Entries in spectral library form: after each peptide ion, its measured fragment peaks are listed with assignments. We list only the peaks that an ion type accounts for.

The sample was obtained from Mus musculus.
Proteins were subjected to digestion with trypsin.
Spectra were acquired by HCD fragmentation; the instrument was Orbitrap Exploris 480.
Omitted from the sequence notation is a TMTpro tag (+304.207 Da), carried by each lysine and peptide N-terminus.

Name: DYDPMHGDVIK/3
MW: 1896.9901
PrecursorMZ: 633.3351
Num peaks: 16
136.075 139 immonium Y
305.214 112 whole tag
310.113 165 internal-HGD
409.181 158 internal-HGDV
420.240 183 b1
451.317 569 y1
538.207 114 internal-PMHGD
564.402 275 y2
583.303 131 b2
600.837 106 y8(2+)
618.268 185 b8(2+)
663.470 156 y3
698.328 999 b3
795.383 101 b4
835.517 292 y5
926.422 345 b5
Conf.: 99%

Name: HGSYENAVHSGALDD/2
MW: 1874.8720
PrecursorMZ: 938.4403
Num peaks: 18
216.097 190 internal-SGA
305.213 177 whole tag
353.155 229 internal-HSGA
414.277 265 a1
442.272 268 b1
532.258 950 b7(2+)
586.323 198 b3
650.319 270 b9(2+)
696.294 174 y7-18
713.339 323 b11-18(2+)
714.302 241 y7
722.347 174 b11(2+)
878.433 178 b5
992.472 419 b6
1035.512 238 a7
1063.508 789 b7
1134.589 237 a8
1162.578 999 b8
Conf.: 99%

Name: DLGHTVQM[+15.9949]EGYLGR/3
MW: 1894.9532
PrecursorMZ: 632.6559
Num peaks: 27
136.075 136 immonium Y
158.092 50 y1-17
175.118 200 y1
232.139 93 y2
328.196 81 y3-17
364.206 432 b4(2+)
405.724 632 b5-18(2+)
414.730 316 b5(2+)
420.240 260 b1
455.258 103 b6-18(2+)
464.263 48 b6(2+)
476.219 80 y8-18(2+)
508.286 70 y4
519.287 53 b7-18(2+)
533.323 84 b2
565.307 234 y5
590.345 999 b3
694.349 199 y6
699.409 72 a4
727.401 112 b4
777.386 408 y7-64
841.381 101 y7
905.442 413 y8-64
969.442 106 y8
1004.512 284 y9-64
1068.509 60 y9
1105.560 182 y10-64
Conf.: 99%

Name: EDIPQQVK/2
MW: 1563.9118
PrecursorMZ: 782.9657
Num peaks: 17
226.118 88 internal-PQ
354.176 114 internal-PQQ
434.261 64 b1
451.325 257 y1
549.288 999 b2
550.392 129 y2
634.377 187 a3
660.438 40 y3-18
661.422 40 y3-17
662.371 454 b3
678.450 130 y3
741.421 163 b4-18
806.511 52 y4
887.483 72 b5
903.561 658 y5
1015.540 105 b6
1016.645 68 y6
Conf.: 90%